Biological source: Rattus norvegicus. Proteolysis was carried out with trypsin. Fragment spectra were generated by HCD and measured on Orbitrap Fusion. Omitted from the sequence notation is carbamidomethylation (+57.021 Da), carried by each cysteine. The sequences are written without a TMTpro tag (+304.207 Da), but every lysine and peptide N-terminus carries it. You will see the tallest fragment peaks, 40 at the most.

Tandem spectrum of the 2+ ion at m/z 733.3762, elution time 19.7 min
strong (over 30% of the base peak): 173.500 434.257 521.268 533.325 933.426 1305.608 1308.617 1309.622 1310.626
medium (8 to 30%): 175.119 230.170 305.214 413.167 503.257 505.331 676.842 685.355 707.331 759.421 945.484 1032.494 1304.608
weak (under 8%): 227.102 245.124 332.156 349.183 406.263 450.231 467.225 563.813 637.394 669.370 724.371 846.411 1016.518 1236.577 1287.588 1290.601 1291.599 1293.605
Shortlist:
- EVPEADATSSR: 99%
Calculated monoisotopic mass: 1464.7381 Da
Intensity explained: 56%
Protein match: C-Jun-amino-terminal kinase-interacting protein 3 (Mapk8ip3, E9PSK7)
Protein positions: 748-758
Protein's organism: Rattus norvegicus
Order not fixed by the main ion series: P3-E4, A5-D6
Ions assigned: {"175.12": "y(1)", "349.18": "y(3)", "450.23": "y(4)", "521.27": "y(5)", "707.33": "y(7)", "933.43": "y(9)", "1032.49": "y(10)", "434.26": "b(1)", "533.33": "b(2)", "759.42": "b(4)", "945.48": "b(6)", "1016.52": "b(7)", "245.12": "y(2)-NH3", "332.16": "y(3)-NH3", "503.26": "y(5)-H2O", "406.26": "a(1)", "505.33": "a(2)", "724.37": "p-H2O^2+", "227.10": "PE internal", "413.17": "PEAD internal", "305.21": "cleaved tag"}